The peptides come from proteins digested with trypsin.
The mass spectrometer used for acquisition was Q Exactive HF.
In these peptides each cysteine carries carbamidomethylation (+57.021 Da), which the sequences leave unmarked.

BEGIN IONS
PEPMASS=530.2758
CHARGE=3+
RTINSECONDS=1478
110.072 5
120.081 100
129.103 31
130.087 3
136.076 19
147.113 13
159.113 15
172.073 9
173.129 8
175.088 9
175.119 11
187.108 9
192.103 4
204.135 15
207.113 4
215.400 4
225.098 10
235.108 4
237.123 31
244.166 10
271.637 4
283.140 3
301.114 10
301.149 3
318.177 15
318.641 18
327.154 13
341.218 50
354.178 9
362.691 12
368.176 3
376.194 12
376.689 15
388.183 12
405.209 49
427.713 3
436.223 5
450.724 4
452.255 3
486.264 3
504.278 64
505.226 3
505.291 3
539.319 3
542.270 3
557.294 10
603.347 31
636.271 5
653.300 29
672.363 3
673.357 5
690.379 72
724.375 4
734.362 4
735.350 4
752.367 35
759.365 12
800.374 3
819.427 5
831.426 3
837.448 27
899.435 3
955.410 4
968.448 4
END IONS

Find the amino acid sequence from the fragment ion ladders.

The precursor ion at m/z 530.2758 carries charge 3+, so its neutral mass is 1587.806 Da.

y ladder (C-terminus first), start = water + proton (19.018):
y1 147.113: +128.095 = K
y2 204.135: +57.022 = G
y3 318.177: +114.042 = N
y4 405.209: +87.032 = S
y5 504.278: +99.069 = V
y6 603.347: +99.069 = V
y7 690.379: +87.032 = S
y8 837.448: +147.069 = F
Last y ion to MH+: 751.36 = a stretch of undetermined residues

With a proton (1.007) as the starting point, the b ladder from the N-terminus reads:
b? 653.300: +652.293 = a stretch of undetermined residues
b? 752.367: +99.067 = V
b? 899.435: +147.068 = F

From these steps alone: [652.293 Da]VFSVVSNGK.

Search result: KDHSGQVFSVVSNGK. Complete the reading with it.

The gap of 652.293 is KDHSGQ, calculated 652.293.
Its calculated mass is 1587.801 Da, and the precursor gives 1587.806.

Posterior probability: 0.99
Matched peaks:
| m/z | ion |
|---|---|
| 110.07 | imm(H) |
| 120.08 | imm(F) |
| 129.10 | y1-H2O |
| 130.09 | y1-NH3 |
| 147.11 | y1 |
| 172.07 | internal NG |
| 187.11 | y2-NH3 |
| 204.14 | y2 |
| 207.11 | internal FS-CO |
| 225.10 | internal HS |
| 235.11 | internal FS |
| 301.15 | y3-NH3 |
| 318.18 | y3 |
| 318.64 | b6-NH3^2 |
| 327.15 | b6^2 |
| 368.18 | b7-NH3^2 |
| 376.69 | b7^2 |
| 388.18 | y4-NH3 |
| 405.21 | y4 |
| 486.26 | y5-H2O |
| 504.28 | y5 |
| 603.35 | y6 |
| 636.27 | b6-NH3 |
| 653.30 | b6 |
| 672.36 | y7-H2O |
| 690.38 | y7 |
| 724.38 | a7 |
| 734.36 | b7-H2O |
| 735.35 | b7-NH3 |
| 752.37 | b7 |
| 837.45 | y8 |
| 899.44 | b8 |